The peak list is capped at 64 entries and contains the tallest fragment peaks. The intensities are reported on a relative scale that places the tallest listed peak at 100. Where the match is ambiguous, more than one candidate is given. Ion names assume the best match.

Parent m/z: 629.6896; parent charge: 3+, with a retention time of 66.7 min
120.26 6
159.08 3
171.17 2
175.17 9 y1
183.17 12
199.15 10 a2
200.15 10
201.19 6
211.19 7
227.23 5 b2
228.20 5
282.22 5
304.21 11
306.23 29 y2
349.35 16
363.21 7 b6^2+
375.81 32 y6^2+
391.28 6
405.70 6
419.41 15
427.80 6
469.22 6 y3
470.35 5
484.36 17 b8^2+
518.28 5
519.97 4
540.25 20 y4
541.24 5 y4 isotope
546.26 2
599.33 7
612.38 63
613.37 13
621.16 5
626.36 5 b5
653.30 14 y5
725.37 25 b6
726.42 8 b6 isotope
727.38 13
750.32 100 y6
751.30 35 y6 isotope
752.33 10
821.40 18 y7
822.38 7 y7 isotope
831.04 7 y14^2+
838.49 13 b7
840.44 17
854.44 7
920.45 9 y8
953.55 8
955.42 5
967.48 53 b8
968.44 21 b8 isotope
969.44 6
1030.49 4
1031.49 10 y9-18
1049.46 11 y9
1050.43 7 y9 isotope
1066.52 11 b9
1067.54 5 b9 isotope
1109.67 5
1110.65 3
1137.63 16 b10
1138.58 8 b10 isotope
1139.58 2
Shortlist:
#1 LIERNVIEVAPLAYMR (prob. 0.99)
Modifications: none
Calculated mass: 1886.0448 Da
Error: +1.2 ppm
Bonds covered: 12 of 15
Neutral mass: 1886.047 Da

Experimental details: Cleaved with trypsin. Recorded with HCD fragmentation (instrument: Orbitrap Fusion). Fragment masses are of low resolution, good to about 0.5 m/z.